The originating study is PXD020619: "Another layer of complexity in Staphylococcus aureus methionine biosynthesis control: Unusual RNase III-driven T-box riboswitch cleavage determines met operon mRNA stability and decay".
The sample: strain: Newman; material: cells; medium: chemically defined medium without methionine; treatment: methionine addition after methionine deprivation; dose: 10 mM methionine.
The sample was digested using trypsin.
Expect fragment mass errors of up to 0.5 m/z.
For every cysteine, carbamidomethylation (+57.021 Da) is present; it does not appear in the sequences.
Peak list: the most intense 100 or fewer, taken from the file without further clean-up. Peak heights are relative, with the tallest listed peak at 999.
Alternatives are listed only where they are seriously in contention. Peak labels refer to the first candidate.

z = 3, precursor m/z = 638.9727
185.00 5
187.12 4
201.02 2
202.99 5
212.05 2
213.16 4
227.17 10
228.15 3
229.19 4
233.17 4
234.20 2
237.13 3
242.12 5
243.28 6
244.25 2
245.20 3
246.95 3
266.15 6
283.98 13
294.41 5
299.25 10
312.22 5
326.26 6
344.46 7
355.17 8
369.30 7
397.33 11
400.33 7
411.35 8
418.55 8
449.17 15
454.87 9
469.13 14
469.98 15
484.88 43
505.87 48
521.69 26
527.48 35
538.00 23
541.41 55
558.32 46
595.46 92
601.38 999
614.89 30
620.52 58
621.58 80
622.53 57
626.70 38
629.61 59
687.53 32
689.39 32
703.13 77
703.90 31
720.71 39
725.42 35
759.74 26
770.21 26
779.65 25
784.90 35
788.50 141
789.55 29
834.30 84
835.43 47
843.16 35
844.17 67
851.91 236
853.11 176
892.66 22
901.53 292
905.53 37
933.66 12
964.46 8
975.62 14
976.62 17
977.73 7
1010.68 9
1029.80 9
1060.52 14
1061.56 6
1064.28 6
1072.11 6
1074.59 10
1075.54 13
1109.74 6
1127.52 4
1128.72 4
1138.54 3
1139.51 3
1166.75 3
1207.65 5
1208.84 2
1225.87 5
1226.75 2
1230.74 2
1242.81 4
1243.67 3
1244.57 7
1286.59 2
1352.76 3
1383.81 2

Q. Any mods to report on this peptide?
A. Yes, namely a heavy SILAC label on R17.

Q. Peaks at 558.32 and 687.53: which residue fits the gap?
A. The residue matching the gap of 129.21 is glutamate (E), residue mass 129.04.

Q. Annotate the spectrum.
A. b9++ (505.87), y9++ (521.69), y5+ (558.32), y16-H2O+++ (595.46), y16+++ (601.38), b11++ (614.89), y6+ (687.53), y14++ (788.50), y7+ (834.30), y7+ 13C (835.43), y16-H2O++ (892.66), y16++ (901.53), y8+ (905.53)

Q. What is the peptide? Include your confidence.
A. IPEGLTFDHAFECVGGR(+10.01)
Posterior probability: 99%
Could also be: nothing close

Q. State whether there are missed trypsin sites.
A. Zero missed sites.

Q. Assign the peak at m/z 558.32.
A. The m/z 558.32 peak is y5+, meaning the last 5 residues (CVGGR), charge 1+.

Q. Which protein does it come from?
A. Ribulose-5-phosphate reductase (tarJ, A0A0H3K5U9), residues 217 to 233.